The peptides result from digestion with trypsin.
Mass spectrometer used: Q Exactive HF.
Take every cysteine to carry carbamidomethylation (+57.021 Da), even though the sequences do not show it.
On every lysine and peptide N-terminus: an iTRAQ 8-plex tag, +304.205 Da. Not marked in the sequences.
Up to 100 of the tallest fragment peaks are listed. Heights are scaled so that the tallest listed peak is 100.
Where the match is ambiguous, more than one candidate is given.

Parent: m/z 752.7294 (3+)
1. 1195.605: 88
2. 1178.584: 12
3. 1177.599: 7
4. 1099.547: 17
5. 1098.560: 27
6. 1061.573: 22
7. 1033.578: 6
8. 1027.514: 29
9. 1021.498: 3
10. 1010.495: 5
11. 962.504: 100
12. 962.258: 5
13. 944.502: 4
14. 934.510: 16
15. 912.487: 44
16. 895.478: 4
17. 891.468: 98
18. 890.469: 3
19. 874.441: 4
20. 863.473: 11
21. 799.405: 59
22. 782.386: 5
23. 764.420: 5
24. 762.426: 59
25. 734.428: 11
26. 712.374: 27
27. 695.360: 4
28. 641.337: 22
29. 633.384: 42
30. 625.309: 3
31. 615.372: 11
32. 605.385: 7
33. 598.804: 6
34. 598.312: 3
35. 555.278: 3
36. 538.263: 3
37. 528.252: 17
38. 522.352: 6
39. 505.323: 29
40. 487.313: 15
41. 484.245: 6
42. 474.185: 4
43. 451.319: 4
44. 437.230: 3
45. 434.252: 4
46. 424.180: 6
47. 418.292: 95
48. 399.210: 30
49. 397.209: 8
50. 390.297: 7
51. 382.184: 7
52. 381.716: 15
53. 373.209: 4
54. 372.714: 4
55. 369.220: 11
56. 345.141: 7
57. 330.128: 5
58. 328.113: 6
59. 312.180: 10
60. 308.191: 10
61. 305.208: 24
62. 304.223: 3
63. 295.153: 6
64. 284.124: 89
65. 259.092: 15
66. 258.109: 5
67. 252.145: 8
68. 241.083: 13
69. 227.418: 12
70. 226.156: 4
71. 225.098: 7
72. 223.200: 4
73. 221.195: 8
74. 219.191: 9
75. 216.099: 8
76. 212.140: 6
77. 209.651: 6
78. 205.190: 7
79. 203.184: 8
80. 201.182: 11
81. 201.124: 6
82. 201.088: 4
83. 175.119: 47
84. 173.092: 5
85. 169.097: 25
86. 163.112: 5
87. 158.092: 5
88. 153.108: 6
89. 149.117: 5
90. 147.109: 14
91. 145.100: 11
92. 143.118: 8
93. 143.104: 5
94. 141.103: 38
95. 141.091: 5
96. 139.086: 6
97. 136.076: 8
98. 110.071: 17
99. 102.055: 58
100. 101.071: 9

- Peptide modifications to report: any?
  None to report.

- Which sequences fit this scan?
  LSQEEAVPADLSALESHR (99%)

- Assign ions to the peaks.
  immonium Q (101.07), immonium E (102.06), immonium H (110.07), internal-PA-CO (141.10), y1-NH3 (158.09), internal-PA (169.10), internal-EA-CO (173.09), y1 (175.12), internal-EA (201.09), internal-LS (201.12), internal-SQ (216.10), internal-SH (225.10), internal-EE-H2O (241.08), internal-QE (258.11), internal-EE (259.09), internal-PAD (284.12), y2-NH3 (295.15), y2 (312.18), internal-EEA (330.13), internal-SQE (345.14), y3-NH3 (382.18), a1 (390.30), internal-EAVP (397.21), y3 (399.21), b1 (418.29), internal-SQEE (474.19), b2-H2O (487.31), b2 (505.32), y4 (528.25), internal-PADLSA (555.28), y11++ (598.31), a3 (605.39), b3-H2O (615.37), b3 (633.38), y5 (641.34), y6-NH3 (695.36), y6 (712.37), b4 (762.43), y7-NH3 (782.39), y7 (799.41), a5 (863.47), b5-NH3 (874.44), b5 (891.47), y8-NH3 (895.48), y8 (912.49), a6 (934.51), b6-H2O (944.50), b6 (962.50), y9-NH3 (1010.50), y9 (1027.51), a7 (1033.58), b7 (1061.57), y10 (1098.56), y11-H2O (1177.60), y11-NH3 (1178.58), y11 (1195.61)